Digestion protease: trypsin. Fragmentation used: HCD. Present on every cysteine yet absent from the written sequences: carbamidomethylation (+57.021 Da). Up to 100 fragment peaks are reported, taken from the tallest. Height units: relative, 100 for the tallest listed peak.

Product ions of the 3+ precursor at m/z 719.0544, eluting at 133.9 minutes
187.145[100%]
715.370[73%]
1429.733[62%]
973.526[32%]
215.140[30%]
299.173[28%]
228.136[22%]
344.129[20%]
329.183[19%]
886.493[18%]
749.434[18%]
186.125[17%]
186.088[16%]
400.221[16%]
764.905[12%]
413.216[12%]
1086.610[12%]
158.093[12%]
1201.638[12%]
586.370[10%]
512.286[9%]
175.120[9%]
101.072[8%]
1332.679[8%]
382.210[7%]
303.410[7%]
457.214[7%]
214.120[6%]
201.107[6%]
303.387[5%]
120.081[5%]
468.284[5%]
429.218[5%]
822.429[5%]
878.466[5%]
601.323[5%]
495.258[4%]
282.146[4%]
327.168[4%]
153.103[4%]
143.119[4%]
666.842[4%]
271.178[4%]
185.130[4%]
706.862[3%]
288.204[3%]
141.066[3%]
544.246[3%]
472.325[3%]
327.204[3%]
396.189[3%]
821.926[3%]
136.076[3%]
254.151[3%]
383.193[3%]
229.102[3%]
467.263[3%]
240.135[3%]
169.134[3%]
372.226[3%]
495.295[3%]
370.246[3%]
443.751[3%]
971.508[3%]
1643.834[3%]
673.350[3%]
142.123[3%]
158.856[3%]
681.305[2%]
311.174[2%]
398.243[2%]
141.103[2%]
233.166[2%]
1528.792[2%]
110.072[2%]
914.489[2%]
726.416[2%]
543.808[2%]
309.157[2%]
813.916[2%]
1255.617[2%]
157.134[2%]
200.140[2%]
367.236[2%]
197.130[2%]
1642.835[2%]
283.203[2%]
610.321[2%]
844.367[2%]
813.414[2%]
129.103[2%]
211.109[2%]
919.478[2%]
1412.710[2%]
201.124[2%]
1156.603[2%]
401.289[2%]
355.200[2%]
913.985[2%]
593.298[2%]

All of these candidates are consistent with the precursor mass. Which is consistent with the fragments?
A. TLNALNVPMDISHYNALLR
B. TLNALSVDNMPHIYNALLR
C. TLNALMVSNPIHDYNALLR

A
How many b and y ions does each candidate match? 27 for A, 13 for B and 15 for C.

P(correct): 99%
Fragment matches:
110.072 → imm(H)
136.076 → imm(Y)
157.134 → internal-AL-28
158.093 → y1-17
175.120 → y1
185.130 → internal-AL
186.088 → internal-NA
186.125 → internal-NV-28
187.145 → a2
197.130 → b2-18
200.140 → internal-LN-28
201.107 → internal-PM-28
201.124 → internal-IS
214.120 → internal-NV
215.140 → b2
228.136 → internal-LN
229.102 → internal-PM
271.178 → y2-17
288.204 → y2
299.173 → internal-LNA
311.174 → b3-18
327.204 → internal-LNV
329.183 → b3
344.129 → internal-PMD
372.226 → a4
382.210 → b4-18
383.193 → b4-17
398.243 → internal-ALNV
400.221 → b4
401.289 → y3
413.216 → internal-NALN
443.751 → y7(2+)
457.214 → internal-PMDI
472.325 → y4
495.295 → b5-18
543.808 → y9(2+)
544.246 → internal-PMDIS
586.370 → y5
601.323 → y10(2+)
610.321 → b6-17
666.842 → y11(2+)
681.305 → internal-PMDISH
706.862 → y12-17(2+)
715.370 → y12(2+)
726.416 → b7
749.434 → y6
764.905 → y13(2+)
813.414 → y14-17(2+)
813.916 → y14-17(2+) isotope
821.926 → y14(2+)
822.429 → y14(2+) isotope
878.466 → y15(2+)
886.493 → y7
913.985 → y16(2+)
914.489 → y16(2+) isotope
973.526 → y8
1086.610 → y9
1201.638 → y10
1332.679 → y11
1412.710 → y12-17
1429.733 → y12
1528.792 → y13
1642.835 → y14
1643.834 → y14 isotope